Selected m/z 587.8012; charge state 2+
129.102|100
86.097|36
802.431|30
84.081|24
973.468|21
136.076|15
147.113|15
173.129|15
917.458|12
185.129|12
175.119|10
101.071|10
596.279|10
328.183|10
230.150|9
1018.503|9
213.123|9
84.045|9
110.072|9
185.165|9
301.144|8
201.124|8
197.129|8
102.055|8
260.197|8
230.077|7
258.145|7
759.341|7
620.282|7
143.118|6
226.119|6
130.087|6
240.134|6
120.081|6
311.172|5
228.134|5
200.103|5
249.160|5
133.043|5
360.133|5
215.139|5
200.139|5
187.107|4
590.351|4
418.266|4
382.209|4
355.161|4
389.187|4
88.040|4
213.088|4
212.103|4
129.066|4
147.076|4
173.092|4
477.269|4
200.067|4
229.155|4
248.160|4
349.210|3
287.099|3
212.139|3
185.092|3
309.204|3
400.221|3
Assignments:
mz,ion
84.045,Imm-Q-NH3
84.081,Imm-K-NH3
86.097,Imm-L/I
88.040,Imm-D
101.071,Imm-Q
129.102,a1
130.087,y1-NH3
147.113,y1
185.092,DP-CO internal
213.088,DP internal
230.150,a2
240.134,b2-H2O
248.160,y2
258.145,b2
349.210,y3
355.161,b3-H2O
477.269,y4
590.351,y5
802.431,y7
917.458,y8
1018.503,y9
Candidate sequences:
1. [+57.0215]-VTDPDIQTTK, probability 85%
Modified residues: carbamidomethylation on the N-terminus | Chemical formula: C49H83N13O20 | Calculated mass: 1173.5877 Da | Intensity explained: 51% | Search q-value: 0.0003 | From protein: Serpin I2 (Serpini2, Q9JK88) | Organism: Mus musculus

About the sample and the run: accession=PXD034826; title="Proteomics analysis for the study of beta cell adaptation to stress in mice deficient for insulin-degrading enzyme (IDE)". This one is from Mus musculus. Recorded for this sample: strain: NOD; material: pancreatic islets. Cleaved with trypsin. Spectrometer: timsTOF. Peaks come from MaxQuant's processed lists, in which most multiply charged fragments are given as 1+.